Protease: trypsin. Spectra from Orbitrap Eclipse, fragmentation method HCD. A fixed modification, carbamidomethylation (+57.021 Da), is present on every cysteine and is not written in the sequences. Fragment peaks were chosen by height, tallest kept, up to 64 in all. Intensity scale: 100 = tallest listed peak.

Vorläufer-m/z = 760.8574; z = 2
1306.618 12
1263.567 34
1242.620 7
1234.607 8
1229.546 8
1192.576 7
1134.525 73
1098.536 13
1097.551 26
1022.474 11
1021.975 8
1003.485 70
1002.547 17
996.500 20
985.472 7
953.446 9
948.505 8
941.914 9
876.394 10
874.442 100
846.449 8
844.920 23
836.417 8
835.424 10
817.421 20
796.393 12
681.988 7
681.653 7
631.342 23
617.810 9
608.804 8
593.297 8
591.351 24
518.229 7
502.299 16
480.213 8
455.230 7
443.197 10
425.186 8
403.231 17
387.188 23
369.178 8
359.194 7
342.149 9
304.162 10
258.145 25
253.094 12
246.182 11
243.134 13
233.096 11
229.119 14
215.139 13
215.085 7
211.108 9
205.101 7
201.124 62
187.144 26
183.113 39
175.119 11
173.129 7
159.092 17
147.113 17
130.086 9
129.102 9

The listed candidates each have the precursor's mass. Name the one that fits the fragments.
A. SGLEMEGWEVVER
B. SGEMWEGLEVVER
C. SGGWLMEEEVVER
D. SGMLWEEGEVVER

Answer A: SGLEMEGWEVVER.

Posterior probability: 99%
Peak identities: 874.442 y7 | 1134.525 y9 | 1003.485 y8 | 201.124 int(EV-CO) | 1263.567 y10 | 258.145 b3 | 387.188 b4 | 631.342 y5 | 817.421 y6 | 403.231 y3 | 159.092 imm W | 502.299 y4 | 229.119 int(EV) | 243.134 int(LE) | 175.119 y1 | 304.162 y2 | 211.108 int(EV-H2O) | 369.178 b4-H2O | 985.472 y8-H2O | 359.194 a4 | 518.229 b5
Likely interfering peptide: TLNDELEIIEGM(+15.99)K/2 at m/z 760.88, with 147.113 y1 | 215.139 b2 | 480.213 y4 | 593.297 y5 | 835.424 y7 | 948.505 y8 | 1192.576 y10 | 1306.618 y11